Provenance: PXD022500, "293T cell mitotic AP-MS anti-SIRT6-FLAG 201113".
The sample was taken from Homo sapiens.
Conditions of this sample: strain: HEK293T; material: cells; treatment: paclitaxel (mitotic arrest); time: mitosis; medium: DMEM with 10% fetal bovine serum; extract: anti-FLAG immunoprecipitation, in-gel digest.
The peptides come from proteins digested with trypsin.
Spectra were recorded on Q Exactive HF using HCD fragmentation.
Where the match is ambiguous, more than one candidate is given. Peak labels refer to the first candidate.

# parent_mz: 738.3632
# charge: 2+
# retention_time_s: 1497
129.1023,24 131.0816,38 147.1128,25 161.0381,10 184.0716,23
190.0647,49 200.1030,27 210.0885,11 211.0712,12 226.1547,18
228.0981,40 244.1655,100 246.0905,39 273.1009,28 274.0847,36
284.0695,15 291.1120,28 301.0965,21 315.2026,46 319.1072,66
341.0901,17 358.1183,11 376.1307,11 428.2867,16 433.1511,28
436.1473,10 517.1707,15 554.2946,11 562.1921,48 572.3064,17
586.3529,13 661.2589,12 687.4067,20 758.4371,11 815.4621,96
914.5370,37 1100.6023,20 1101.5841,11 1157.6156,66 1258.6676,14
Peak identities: 147.1128 y1, 244.1655 y2, 315.2026 y3, 428.2867 y4, 586.3529 y6, 687.4067 y7, 758.4371 y8, 815.4621 y9, 914.5370 y10, 1100.6023 y12, 1157.6156 y13, 1258.6676 y14, 319.1072 b2, 376.1307 b3, 433.1511 b4, 562.1921 b5, 661.2589 b6, 129.1023 y1-H2O, 226.1547 y2-H2O, 301.0965 b2-H2O, 358.1183 b3-H2O, 190.0647 a1, 291.1120 a2
Peptide candidates:
1. (cam)-C(cam)TGGEVGATSALAPK (75%)
2. other (25%)
Precursor neutral mass: 1474.712 Da